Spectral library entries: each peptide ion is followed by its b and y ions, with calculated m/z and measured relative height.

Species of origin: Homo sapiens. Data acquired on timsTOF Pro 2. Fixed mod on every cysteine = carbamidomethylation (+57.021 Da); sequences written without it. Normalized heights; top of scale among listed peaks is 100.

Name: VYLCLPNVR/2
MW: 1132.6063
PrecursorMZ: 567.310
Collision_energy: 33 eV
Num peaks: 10
263.139 24 b2
376.223 16 b3
388.230 19 y3
485.283 100 y4
536.254 12 b4
598.367 14 y5
746.391 18 b6
758.398 80 y6
871.482 33 y7
1034.545 16 y8

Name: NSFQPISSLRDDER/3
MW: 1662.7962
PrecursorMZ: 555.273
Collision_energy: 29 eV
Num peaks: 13
304.162 18 y2
349.151 13 b3
419.188 7 y3
445.720 10 y7(2+)
477.209 8 b4
489.236 15 y8(2+)
545.778 16 y9(2+)
594.304 100 y10(2+)
658.334 41 y11(2+)
731.868 34 y12(2+)
775.384 19 y13(2+)
890.433 6 y7
1187.601 7 y10

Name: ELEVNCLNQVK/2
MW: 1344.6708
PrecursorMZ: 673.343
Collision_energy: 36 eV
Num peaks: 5
372.177 100 b3
471.245 91 b4
761.397 69 y6
875.440 72 y7
1103.551 55 y9

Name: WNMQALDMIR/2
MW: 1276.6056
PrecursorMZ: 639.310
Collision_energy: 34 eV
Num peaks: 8
301.130 90 b2
419.243 48 y3
534.270 23 y4
647.354 43 y5
718.392 100 y6
846.450 59 y7
977.491 30 y8
1091.534 46 y9

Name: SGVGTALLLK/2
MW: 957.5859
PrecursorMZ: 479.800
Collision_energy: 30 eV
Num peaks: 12
244.129 26 b3
260.197 31 y2
301.151 23 b4
373.281 33 y3
402.198 7 b5
473.235 11 b6
486.365 33 y4
557.402 46 y5
658.450 25 y6
715.471 100 y7
814.540 11 y8
871.561 9 y9